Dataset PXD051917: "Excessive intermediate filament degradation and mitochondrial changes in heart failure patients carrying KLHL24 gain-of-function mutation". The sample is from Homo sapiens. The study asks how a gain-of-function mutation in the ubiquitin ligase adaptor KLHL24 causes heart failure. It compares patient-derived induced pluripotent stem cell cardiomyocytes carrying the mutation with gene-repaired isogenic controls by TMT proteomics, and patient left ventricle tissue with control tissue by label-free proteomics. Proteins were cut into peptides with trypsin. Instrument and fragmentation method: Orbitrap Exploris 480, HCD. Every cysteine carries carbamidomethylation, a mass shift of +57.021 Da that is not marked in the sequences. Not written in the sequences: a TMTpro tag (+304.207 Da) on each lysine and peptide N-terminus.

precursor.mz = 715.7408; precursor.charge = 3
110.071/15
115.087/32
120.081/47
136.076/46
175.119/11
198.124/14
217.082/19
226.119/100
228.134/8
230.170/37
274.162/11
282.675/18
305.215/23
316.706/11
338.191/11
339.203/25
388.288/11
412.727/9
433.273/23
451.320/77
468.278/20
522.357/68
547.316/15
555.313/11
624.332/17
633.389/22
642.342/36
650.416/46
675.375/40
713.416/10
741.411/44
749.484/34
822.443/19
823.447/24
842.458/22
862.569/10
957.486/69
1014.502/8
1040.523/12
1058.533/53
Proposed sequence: YSSVTDTPQIVQAK (confident)
Chemical formula: C83[13C]14H159N19[15N]4O30 | Calculated mass: 2144.1974 Da | Mass error: +1.5 ppm | Matched intensity: 70% | Cleavages seen: 12 of 13 | Organism: Homo sapiens | Measured neutral mass: 2144.201 Da | Residues the ladder does not order: P8-Q9
Identified fragments:
136.08  Imm-Y
198.12  PQ-CO internal
217.08  TD internal
226.12  PQ internal
228.13  VQ internal
305.22  tag ion
339.20  PQI internal
451.32  y1
468.28  b1
522.36  y2
555.31  b2
624.33  b3-H2O
633.39  y3-NH3
642.34  b3
650.42  y3
713.42  a4
741.41  b4
749.48  y4
842.46  b5
862.57  y5
957.49  b6
1040.52  b7-H2O
1058.53  b7